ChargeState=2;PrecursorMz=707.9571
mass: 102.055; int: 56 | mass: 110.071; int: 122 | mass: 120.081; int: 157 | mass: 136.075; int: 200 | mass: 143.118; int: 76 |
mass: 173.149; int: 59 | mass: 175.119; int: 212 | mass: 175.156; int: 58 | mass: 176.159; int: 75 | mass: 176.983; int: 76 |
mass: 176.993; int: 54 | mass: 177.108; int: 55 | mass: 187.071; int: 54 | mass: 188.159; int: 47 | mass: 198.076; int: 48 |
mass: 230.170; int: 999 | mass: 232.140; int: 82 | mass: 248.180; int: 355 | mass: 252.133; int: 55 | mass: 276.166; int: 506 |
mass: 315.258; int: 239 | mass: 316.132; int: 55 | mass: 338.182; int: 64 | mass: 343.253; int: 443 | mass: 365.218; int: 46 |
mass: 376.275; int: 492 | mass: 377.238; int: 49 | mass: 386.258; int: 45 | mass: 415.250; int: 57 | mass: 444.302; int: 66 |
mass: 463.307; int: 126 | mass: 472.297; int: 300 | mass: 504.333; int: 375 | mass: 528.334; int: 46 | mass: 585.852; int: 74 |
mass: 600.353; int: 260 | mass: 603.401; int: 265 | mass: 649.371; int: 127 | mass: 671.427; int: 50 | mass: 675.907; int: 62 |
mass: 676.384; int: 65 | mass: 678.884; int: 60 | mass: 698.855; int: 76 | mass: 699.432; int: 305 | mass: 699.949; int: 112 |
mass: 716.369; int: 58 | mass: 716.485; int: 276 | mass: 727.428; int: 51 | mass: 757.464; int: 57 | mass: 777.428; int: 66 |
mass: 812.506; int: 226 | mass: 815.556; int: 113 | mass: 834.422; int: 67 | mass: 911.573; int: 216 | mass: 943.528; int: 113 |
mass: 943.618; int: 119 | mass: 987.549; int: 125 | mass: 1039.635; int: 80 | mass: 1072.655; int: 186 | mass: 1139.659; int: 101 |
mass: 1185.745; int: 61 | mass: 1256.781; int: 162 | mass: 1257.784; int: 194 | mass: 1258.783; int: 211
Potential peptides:
* (+229.16)-IEQVLVQK(+229.16) 0.99
Modifications: a TMT 6/10/11-plex tag on the N-terminus and a TMT 6/10/11-plex tag on K8
Calculated mass: 1413.8961 Da
Intensity explained: 49%
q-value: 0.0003
From protein: RNA methyltransferase (E8L03_14230, A0ABX6NIY7)
Residues: 33-40
Peak assignments: 230.170 (tag ion), 376.275 (y1), 343.253 (b1), 504.333 (y2), 472.297 (b2), 716.485 (y4), 603.401 (y3), 600.353 (b3), 315.258 (a1), 812.506 (b5), 911.573 (b6), 1072.655 (y7), 943.618 (y6), 815.556 (y5), 1039.635 (b7), 444.302 (a2), 102.055 (immonium E)

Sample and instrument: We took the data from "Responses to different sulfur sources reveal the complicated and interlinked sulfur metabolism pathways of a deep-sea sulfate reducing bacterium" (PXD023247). This one is from Oceanidesulfovibrio marinus. Experimental condition: run type: fraction series; strain: CS1; material: cells. The protein sample was treated with trypsin for digestion. The instrument in this experiment was Q Exactive Plus; ions were fragmented by HCD.